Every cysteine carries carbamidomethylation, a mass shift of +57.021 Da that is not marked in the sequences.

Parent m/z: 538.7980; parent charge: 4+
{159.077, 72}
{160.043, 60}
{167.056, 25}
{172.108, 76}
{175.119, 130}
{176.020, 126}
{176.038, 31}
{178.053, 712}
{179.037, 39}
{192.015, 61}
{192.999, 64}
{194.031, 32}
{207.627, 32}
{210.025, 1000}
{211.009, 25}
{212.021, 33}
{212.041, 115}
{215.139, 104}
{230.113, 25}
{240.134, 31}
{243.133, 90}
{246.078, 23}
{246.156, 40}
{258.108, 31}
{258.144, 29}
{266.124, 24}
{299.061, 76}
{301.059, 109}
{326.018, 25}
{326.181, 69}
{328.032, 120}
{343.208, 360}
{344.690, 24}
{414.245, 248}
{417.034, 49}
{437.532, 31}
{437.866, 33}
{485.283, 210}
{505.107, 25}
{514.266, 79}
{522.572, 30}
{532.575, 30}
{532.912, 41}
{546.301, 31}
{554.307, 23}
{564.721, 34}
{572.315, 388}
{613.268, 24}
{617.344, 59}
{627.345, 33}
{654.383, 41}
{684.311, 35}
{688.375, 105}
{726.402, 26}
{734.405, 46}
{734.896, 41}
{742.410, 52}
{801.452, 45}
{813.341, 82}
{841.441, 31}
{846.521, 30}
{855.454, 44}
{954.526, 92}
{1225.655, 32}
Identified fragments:
  175.12 y1
  246.16 y2
  343.21 y3
  172.11 y3²⁺
  414.25 y4
  207.63 y4²⁺
  485.28 y5
  572.32 y6
  243.13 b2
  855.45 b7
  954.53 b8
  326.18 y3-NH3
  554.31 y6-H2O
  215.14 a2
  230.11 int SAA
  240.13 int AAP
  258.11 int EAG
  258.14 int GIS
Top hit: IEEQNKIVKQEAGISAAPAR
Posterior probability: 99%
Formula: C92H158N28O31
Monoisotopic mass: 2151.1648 Da
Share of listed intensity explained: 34%
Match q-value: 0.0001
Organism: Drosophila melanogaster
Precursor neutral mass: 2151.163 Da
Stretches of unproven order: I1-E2, E3-I7, K9-I14

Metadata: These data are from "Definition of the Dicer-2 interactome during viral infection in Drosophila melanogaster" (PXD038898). Species: Drosophila melanogaster. Digestion of the proteins employed trypsin. Measured on Q Exactive.